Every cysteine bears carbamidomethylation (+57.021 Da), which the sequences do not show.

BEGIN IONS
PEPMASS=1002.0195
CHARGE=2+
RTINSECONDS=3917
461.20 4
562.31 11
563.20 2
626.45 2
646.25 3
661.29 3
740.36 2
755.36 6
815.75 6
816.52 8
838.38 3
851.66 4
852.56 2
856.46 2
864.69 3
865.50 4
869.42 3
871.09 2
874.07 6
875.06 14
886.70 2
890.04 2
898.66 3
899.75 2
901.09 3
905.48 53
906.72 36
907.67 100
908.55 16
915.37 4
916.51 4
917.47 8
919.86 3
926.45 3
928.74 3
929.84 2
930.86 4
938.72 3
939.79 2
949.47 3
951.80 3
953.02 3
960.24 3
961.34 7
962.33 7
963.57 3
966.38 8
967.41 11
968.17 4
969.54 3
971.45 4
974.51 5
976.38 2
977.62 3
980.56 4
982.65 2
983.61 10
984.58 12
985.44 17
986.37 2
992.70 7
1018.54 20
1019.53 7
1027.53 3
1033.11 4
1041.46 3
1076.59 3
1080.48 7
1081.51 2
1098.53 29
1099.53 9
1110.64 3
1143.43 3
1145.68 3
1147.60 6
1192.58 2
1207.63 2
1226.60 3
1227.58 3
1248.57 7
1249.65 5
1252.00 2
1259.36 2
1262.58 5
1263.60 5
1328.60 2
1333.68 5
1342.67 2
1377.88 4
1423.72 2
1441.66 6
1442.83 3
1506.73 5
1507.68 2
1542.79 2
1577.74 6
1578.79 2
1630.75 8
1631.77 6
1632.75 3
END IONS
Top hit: IAAAVAEETELPFVTAENK (confident)
Chemical formula: C89H143N21O31
Precursor mass error: -0.7 ppm
Share of listed intensity explained: 36%
Cleavages seen: 10 of 18
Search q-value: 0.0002
Precursor neutral mass: 2002.024 Da
Stretches of unproven order: I1-V5, P12-F13, A16-K19
Fragment ions: y(4) = 461.20, y(5) = 562.31, y(5)+i = 563.20, b(7) = 626.45, y(6) = 661.29, b(8) = 755.36, b(9)-18 = 838.38, b(9) = 856.46, y(8) = 905.48, b(10)-18 = 967.41, b(10) = 985.44, b(10)+i = 986.37, y(9) = 1018.54, y(9)+i = 1019.53, b(11)-18 = 1080.48, b(11)-18+i = 1081.51, b(11) = 1098.53, b(11)+i = 1099.53, y(10) = 1147.60, y(11) = 1248.57, y(11)+i = 1249.65, b(13) = 1342.67, b(14)-18 = 1423.72, b(14) = 1441.66, b(14)+i = 1442.83, y(13) = 1506.73, y(13)+i = 1507.68, b(15) = 1542.79, y(14) = 1577.74, y(14)+i = 1578.79

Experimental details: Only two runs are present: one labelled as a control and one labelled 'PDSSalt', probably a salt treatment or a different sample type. Protein cleavage by trypsin. Ion dissociation was performed by CID. Fragments were measured at unit resolution, so match them within 0.5 m/z.